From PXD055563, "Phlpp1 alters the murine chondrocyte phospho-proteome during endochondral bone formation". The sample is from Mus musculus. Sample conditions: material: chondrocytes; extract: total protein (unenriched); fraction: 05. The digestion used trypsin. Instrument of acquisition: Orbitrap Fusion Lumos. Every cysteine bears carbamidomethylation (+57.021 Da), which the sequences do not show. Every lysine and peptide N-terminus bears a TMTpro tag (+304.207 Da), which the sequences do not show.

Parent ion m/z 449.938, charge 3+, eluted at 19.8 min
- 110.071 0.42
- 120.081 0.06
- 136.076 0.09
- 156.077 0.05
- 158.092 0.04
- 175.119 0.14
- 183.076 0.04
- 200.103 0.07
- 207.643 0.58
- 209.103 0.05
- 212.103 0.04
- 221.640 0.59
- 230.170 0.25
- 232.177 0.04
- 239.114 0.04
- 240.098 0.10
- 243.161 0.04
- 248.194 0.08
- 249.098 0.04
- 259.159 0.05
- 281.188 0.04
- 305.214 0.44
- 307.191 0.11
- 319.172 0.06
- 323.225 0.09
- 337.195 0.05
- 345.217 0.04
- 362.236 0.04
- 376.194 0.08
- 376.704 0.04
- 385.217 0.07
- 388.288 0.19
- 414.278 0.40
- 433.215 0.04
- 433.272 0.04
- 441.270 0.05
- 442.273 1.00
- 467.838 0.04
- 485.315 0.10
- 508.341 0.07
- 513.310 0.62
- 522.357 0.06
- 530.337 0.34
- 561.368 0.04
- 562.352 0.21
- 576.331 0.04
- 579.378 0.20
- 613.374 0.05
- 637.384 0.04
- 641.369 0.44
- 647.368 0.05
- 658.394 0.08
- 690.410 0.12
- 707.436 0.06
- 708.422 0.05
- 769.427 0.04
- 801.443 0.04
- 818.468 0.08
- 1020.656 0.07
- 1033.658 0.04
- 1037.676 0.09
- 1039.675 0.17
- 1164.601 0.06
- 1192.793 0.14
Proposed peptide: AHQAGQK, toss-up; else HAQAGQK, long shot
Measured neutral mass: 1346.792 Da
Ion assignments for the first candidate: [(579.38, "y(2)"), (707.44, "y(4)"), (513.31, "b(2)"), (641.37, "b(3)"), (769.43, "b(5)"), (385.22, "b(5)++"), (561.37, "y(2)-H2O"), (562.35, "y(2)-NH3"), (690.41, "y(4)-NH3"), (818.47, "y(5)-NH3"), (376.70, "b(5)-NH3++"), (485.32, "a(2)"), (613.37, "a(3)"), (110.07, "Imm-H"), (305.21, "tag ion")]